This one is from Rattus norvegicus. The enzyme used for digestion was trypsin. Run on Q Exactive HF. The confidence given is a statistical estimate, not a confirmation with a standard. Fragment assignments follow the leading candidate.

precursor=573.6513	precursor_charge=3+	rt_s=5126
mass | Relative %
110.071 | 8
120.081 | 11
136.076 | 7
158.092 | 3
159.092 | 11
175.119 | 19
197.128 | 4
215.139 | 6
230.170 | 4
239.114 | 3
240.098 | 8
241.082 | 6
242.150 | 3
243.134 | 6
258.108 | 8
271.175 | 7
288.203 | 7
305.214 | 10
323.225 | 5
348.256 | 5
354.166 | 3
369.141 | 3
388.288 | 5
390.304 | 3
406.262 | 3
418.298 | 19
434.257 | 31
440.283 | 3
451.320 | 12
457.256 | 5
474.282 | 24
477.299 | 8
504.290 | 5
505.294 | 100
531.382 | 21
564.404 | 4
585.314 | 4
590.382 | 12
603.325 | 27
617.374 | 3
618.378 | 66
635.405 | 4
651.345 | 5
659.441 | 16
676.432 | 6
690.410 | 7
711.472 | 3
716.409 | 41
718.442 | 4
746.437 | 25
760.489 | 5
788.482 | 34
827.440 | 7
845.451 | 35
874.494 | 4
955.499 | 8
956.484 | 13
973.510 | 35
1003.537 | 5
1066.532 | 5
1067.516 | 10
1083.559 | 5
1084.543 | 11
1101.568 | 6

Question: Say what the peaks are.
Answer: 158.09 y1-NH3 | 159.09 imm. W | 175.12 y1 | 215.14 int(EL-CO) | 240.10 int(QE-H2O) | 242.15 int(LQ) | 243.13 int(EL) | 258.11 int(QE) | 271.18 y2-NH3 | 288.20 y2 | 305.21 whole tag | 406.26 a1 | 434.26 b1 | 457.26 y3-NH3 | 474.28 y3 | 477.30 a2 | 505.29 b2 | 585.31 y4-H2O | 590.38 a3 | 603.33 y4 | 618.38 b3 | 716.41 y5 | 718.44 a4 | 746.44 b4 | 827.44 y6-H2O | 845.45 y6 | 874.49 b5 | 955.50 y7-H2O | 956.48 y7-NH3 | 973.51 y7 | 1003.54 b6 | 1083.56 y8-H2O | 1084.54 y8-NH3 | 1101.57 y8

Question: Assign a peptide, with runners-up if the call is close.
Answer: (+304.21)-EALQQELEWLR, 99%

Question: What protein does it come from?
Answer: Rat GCP360 (Golgb1, Q63714), residues 925 to 935.